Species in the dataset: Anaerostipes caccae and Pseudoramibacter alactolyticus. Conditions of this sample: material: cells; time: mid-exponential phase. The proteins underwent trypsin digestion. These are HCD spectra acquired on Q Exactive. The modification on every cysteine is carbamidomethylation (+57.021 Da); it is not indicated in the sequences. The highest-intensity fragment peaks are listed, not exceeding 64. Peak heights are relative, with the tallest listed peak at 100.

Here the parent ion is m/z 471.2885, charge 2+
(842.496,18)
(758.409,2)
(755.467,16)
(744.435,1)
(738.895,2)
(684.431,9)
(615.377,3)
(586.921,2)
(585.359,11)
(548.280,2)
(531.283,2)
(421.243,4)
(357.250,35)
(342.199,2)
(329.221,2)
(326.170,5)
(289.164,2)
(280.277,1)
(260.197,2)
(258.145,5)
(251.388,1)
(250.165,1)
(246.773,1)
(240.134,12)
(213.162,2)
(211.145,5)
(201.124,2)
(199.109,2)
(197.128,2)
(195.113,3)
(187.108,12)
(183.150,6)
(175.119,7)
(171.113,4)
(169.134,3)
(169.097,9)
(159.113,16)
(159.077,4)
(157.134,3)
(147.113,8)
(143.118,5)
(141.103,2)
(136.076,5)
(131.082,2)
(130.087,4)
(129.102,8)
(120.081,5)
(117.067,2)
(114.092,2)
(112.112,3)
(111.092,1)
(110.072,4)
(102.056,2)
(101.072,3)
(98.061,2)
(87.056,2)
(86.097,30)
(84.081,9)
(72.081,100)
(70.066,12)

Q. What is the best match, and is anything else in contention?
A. VSAVLDPIK
Assignment confidence: almost certain, 99%

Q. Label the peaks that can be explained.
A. 70.066: Imm-P, 72.081: Imm-V, 84.081: Imm-K-NH3, 86.097: Imm-L/I, 129.102: y1-H2O, 130.087: y1-NH3, 131.082: int(SA-CO), 143.118: int(AV-CO), 147.113: y1, 159.077: int(SA), 159.113: a2, 169.097: b2-H2O, 171.113: int(AV), 183.150: int(PI-CO), 187.108: b2, 211.145: int(PI), 213.162: int(VL), 240.134: b3-H2O, 258.145: b3, 260.197: y2, 326.170: int(LDP), 357.250: y3, 585.359: y5, 684.431: y6, 755.467: y7, 842.496: y8

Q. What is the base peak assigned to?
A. You are looking at Imm-V at m/z 72.081, which corresponds to the immonium ion of valine.

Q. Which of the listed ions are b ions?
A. b2 and b3.

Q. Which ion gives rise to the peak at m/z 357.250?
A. The ion y3 gives the peak at m/z 357.250; it corresponds to the last 3 residues (PIK), charge 1+.